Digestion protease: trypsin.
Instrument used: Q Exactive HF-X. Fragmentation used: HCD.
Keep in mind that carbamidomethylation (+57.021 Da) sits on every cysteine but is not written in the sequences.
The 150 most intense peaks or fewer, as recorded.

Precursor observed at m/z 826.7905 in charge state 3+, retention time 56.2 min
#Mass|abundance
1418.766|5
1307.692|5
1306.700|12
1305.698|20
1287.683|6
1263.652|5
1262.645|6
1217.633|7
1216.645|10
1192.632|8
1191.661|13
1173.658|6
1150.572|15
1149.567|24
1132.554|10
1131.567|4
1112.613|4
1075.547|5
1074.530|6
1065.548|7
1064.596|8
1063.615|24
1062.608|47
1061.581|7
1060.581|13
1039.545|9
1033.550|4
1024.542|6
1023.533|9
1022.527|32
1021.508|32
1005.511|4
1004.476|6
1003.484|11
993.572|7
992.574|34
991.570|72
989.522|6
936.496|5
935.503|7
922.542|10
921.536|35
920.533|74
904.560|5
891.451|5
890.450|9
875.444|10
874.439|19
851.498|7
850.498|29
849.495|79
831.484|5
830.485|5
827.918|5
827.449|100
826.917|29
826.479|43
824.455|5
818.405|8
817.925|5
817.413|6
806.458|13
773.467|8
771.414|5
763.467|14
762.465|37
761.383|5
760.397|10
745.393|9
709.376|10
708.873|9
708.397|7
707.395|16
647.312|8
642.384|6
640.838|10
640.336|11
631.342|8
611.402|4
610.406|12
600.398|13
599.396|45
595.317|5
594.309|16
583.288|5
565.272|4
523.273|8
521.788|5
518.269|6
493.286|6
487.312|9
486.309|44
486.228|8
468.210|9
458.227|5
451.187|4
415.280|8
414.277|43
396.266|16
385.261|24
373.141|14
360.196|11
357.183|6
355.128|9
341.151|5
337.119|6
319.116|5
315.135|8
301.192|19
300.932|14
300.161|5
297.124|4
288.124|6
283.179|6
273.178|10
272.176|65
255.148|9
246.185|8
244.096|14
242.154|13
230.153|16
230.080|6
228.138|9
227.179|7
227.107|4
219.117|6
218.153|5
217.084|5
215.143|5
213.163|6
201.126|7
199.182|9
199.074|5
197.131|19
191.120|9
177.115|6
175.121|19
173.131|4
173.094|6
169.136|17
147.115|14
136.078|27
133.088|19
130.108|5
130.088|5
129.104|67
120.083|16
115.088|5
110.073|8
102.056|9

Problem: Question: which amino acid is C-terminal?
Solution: R, that is, arginine.

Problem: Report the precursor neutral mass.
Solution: First m/z − 1.00728, then × 3: 2477.350 Da.

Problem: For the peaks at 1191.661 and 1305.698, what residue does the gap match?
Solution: Observed 114.037, residue mass 114.043, matched to asparagine (N).

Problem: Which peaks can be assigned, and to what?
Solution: y1 +R (175.121), y2 +P (272.176), y3 +I (385.261), y4 +T (486.309), y5 +L (599.396), y6 +Y (762.465), y7 +S (849.495), y8 +A (920.533), y9 +A (991.570), y10 +A (1062.608), y11 +E (1191.661), y12 +N (1305.698), b2 +AT (173.094), b3 +K (301.192), b4 +I (414.277), b6 +PV (610.406), b7 +Y (773.467), b8 +G (830.485), b10 +TE (1060.581), b11 +L (1173.658), y2-NH3 (255.148), y7-H2O (831.484), y12-H2O (1287.683), b3-H2O (283.179), b4-H2O (396.266), b10-H2O++ (521.788), b15-NH3++ (771.414), PV-CO internal (169.136), PV internal (197.131), LT internal (215.143), LN internal (228.138), TK internal (230.153), NE internal (244.096), GTE internal (288.124), NEA-H2O internal (297.124), NEA internal (315.135), ELN internal (357.183), PVY internal (360.196), YGTE internal (451.187), TELN internal (458.227), ELNE internal (486.228), PVYGT internal (518.269), PVYGTE internal (647.312), immonium E (102.056), immonium Y (136.078), y2 isotope (273.178), b4 isotope (415.280), y4 isotope (487.312), y5 isotope (600.398), y6 isotope (763.467), y7 isotope (850.498), y7 2nd isotope (851.498), y8 isotope (921.536), y8 2nd isotope (922.542), y9 isotope (992.574), y9 2nd isotope (993.572), b10 isotope (1061.581), y10 isotope (1063.615), y12 isotope (1306.700)

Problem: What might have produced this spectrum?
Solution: ATKIPVYGTELNEAAASYLTIPR
Estimated probability: 99%

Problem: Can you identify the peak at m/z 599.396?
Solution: The m/z 599.396 peak is y5, meaning the last 5 residues (LTIPR), charge 1+.

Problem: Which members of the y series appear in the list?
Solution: y1, y2, y3, y4, y5, y6, y7, y8, y9, y10, y11 and y12.

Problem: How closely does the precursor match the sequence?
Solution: By calculation the m/z is 826.7795, which means an error of +13.3 ppm.